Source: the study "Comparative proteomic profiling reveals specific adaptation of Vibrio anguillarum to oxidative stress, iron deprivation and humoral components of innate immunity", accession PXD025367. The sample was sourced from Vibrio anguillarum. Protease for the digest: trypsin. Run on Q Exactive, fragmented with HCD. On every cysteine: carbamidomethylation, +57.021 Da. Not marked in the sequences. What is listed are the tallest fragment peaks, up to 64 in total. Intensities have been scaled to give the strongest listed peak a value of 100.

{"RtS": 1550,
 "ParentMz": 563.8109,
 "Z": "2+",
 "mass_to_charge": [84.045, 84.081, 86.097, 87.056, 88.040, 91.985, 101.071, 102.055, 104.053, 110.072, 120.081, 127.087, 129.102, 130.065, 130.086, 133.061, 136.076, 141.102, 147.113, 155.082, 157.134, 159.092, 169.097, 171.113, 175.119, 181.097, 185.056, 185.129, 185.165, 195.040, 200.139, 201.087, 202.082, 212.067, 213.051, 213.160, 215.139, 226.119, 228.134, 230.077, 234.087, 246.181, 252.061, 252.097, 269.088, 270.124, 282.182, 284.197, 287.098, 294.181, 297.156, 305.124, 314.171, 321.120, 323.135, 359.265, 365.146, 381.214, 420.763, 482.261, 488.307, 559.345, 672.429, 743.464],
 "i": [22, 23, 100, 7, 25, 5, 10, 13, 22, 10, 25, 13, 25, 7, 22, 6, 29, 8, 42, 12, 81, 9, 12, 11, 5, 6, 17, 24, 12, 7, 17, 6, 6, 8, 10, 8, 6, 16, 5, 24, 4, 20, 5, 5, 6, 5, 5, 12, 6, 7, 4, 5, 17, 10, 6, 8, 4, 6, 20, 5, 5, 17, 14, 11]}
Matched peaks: 147.113 = y1; 246.181 = y2; 359.265 = y3; 488.307 = y4; 559.345 = y5; 672.429 = y6; 743.464 = y7; 420.763 = y8++; 230.077 = b2; 287.098 = b3; 129.102 = y1-H2O; 130.086 = y1-NH3; 212.067 = b2-H2O; 213.051 = b2-NH3; 269.088 = b3-H2O; 88.040 = a1; 202.082 = a2; 226.119 = internal GPA; 282.182 = internal PAL; 314.171 = internal LAE; 482.261 = internal PALAE; 84.045 = immonium E-H2O; 84.081 = immonium K-NH3; 86.097 = immonium L/I; 87.056 = immonium N; 102.055 = immonium E
Likeliest peptide: DNGPALAEIVK
Chance of being right: 99%
Mass error: +3.8 ppm | Bond coverage: 9 of 10 | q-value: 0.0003 | From protein: Glutamate--tRNA ligase (gltX, A0ABR9Z1S9) | Position in protein: 338-348 | Taxon: Vibrio anguillarum | Measured neutral mass: 1125.607 Da